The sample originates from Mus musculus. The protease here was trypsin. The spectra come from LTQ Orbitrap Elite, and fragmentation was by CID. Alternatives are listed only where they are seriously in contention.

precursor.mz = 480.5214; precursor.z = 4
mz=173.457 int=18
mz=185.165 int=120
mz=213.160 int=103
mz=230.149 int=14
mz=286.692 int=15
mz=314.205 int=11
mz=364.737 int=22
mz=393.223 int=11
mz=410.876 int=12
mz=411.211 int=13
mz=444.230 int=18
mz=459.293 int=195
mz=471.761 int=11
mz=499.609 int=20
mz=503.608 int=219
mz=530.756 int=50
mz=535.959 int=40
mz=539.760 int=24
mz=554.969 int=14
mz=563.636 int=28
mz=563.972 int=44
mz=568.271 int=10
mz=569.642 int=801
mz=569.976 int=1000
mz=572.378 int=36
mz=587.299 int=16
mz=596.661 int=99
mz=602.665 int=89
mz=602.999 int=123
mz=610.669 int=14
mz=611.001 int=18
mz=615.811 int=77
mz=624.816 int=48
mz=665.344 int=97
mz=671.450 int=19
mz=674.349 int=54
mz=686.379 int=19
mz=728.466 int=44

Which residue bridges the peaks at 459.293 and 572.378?
The separation is 113.085, consistent with leucine or isoleucine (L/I) at residue mass 113.084.

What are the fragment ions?
a2 at 185.165; b2 at 213.160; y4 2+ at 230.149; y5 2+ at 286.692; b3 at 314.205; y7 2+ at 364.737; b8 2+ at 411.211; y4 at 459.293; y14 3+ at 503.608; b10-H2O 2+ at 530.756; y15 3+ at 535.959; b10 2+ at 539.760; y16 3+ at 569.642; y16 3+ iso1 at 569.976; y5 at 572.378; b11-H2O 2+ at 587.299; y17 3+ at 602.665; y17 3+ iso1 at 602.999; b12-H2O 2+ at 615.811; b12 2+ at 624.816; b13-H2O 2+ at 665.344; y6 at 671.450; b13 2+ at 674.349; y13 2+ at 686.379; y7 at 728.466

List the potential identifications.
LVTPHGESEQIGVIPSKK, probability 0.99

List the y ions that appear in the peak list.
y4, y5, y6, y7, y13, y14, y15, y16 and y17.

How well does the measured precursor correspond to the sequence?
theoretical_mz=480.5204; error=+2.1 ppm.

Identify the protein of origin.
Disks large homolog 3 (Dlg3, P70175), residues 566 to 583.

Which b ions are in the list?
b2, b3, b8, b10, b12 and b13.